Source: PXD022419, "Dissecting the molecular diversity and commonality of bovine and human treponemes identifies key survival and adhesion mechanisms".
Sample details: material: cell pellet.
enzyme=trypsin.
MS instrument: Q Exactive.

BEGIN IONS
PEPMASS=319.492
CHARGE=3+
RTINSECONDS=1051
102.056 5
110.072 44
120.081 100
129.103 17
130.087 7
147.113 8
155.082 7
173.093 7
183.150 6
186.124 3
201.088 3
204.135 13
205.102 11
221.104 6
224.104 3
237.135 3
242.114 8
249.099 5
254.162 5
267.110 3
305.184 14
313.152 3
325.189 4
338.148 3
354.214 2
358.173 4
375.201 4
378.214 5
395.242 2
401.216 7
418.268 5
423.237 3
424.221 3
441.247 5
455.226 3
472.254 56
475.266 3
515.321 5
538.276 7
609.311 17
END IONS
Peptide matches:
1) FAEHPREA - 0.90
Modifications: none
Elemental formula: C42H61N13O13
Matched intensity: 60%
Cleavages seen: 3 of 7
From protein: Large ribosomal subunit protein uL16 (rplP, A0A0B7GX64)
Position in protein: 132-139
Interpreted peaks:
m/z 102.056: imm E
m/z 110.072: imm H
m/z 120.081: imm F
m/z 201.088: y2-H2O
m/z 249.099: int. EH-H2O
m/z 254.162: int. PR
m/z 267.110: int. EH
m/z 338.148: int. AEH
m/z 358.173: y3-NH3
m/z 375.201: y3
m/z 455.226: y4-NH3
m/z 472.254: y4
m/z 609.311: y5
Probably mixed in: KAPGSPITGK/3 at m/z 319.19, with y1 147.113, y2 204.135, y3 305.184, b4 354.214, y4 418.268, b5 441.247, y5 515.321